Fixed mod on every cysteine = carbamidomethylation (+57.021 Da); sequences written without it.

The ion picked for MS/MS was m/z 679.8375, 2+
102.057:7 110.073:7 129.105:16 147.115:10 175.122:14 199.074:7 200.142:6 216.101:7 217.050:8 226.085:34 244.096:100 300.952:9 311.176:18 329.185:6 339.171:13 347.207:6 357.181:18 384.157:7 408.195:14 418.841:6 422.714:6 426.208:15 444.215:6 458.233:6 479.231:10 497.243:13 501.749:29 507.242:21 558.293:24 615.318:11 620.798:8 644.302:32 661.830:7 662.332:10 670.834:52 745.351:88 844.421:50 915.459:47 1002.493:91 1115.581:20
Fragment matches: 175.122: y1; 347.207: y3; 507.242: y4; 644.302: y5; 745.351: y6; 844.421: y7; 422.714: y7²⁺; 915.459: y8; 458.233: y8²⁺; 1002.493: y9; 501.749: y9²⁺; 1115.581: y10; 558.293: y10²⁺; 615.318: y11²⁺; 244.096: b2; 357.181: b3; 444.215: b4; 226.085: b2-H2O; 339.171: b3-H2O; 426.208: b4-H2O; 497.243: b5-H2O; 102.057: a1; 216.101: a2; 329.185: a3; 670.834: parent-H2O²⁺; 110.073: imm(H)
Assignment: ENISAVTHCATR
Match confidence: 99%
Mods: only the fixed ones | Elemental formula: C54H91N19O20S | Calculated monoisotopic mass: 1357.6408 Da | Precursor mass error: +14.4 ppm | Intensity explained: 84% | Backbone bonds with an ion: 10 of 11 | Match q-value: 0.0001

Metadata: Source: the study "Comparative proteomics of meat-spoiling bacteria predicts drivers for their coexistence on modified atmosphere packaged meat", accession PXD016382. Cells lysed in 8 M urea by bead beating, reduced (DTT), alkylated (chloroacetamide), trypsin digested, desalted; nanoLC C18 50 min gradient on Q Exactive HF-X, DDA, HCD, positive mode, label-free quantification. Proteins were digested with trypsin. The mass spectrometer used was Q Exactive HF-X, with HCD as the fragmentation method.